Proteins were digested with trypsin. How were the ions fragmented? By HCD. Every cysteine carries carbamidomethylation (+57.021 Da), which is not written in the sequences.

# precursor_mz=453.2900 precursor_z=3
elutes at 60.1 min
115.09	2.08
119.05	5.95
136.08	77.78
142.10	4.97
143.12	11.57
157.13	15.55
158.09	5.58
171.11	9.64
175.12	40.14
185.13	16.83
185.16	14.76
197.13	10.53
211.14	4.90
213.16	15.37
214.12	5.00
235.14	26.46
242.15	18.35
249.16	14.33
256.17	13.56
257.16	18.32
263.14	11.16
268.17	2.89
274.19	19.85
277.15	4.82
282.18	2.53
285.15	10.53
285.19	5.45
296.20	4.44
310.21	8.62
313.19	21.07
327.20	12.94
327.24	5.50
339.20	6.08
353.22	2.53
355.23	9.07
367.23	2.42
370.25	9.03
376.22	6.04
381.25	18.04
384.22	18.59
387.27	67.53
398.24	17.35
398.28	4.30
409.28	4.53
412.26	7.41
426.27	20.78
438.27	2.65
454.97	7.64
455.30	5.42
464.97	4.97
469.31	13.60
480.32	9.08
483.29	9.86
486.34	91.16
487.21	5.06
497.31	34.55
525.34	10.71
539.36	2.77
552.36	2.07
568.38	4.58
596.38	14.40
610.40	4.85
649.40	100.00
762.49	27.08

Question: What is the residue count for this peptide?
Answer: Number of residues: 13.

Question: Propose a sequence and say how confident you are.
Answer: {"LAAVAAVLYVIVR": 0.99}

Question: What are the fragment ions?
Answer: y1+ +R at 175.12; y2+ +V at 274.19; y3+ +I at 387.27; y4+ +V at 486.34; y5+ +Y at 649.40; y6+ +L at 762.49; b2+ +LA at 185.13; b3+ +A at 256.17; b4+ +V at 355.23; b5+ +A at 426.27; b6+ +A at 497.31; b7+ +V at 596.38; y1-NH3+ at 158.09; y2-NH3+ at 257.16; y3-NH3+ at 370.25; y4-NH3+ at 469.31; a2+ at 157.13; a4+ at 327.24; a7+ at 568.38; internal AV-CO at 143.12; internal AV at 171.11; internal VL-CO at 185.16; internal VL at 213.16; internal YV-CO at 235.14; internal AAV at 242.15; internal LY-CO at 249.16; internal YV at 263.14; internal LY at 277.15; internal AAVA at 313.19; internal VLY at 376.22; imm(Y) at 136.08

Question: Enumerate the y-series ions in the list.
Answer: y1, y2, y3, y4, y5 and y6.